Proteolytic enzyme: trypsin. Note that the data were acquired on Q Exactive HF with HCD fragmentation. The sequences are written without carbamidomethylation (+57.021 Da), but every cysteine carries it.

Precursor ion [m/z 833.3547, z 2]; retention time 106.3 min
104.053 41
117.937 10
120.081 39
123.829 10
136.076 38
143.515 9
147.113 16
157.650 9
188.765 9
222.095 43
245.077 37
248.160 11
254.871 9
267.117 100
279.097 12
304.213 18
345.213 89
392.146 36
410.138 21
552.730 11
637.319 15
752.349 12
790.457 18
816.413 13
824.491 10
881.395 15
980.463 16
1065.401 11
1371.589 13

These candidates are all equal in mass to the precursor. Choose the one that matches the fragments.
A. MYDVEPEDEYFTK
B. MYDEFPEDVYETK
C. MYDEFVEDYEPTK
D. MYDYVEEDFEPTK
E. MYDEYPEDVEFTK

C, peptide MYDEFVEDYEPTK. Matching the b and y ions to the spectrum gives 4 for A, 5 for B, 9 for C, 5 for D and 4 for E.

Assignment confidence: very high, 99%
Explained peaks:
104.053 imm M
120.081 imm F
136.076 imm Y
147.113 y1
245.077 int DE
248.160 y2
267.117 a2
279.097 int YD
345.213 y3
392.146 int DEF
410.138 b3
637.319 y5
752.349 y6
881.395 y7
980.463 y8
1371.589 y11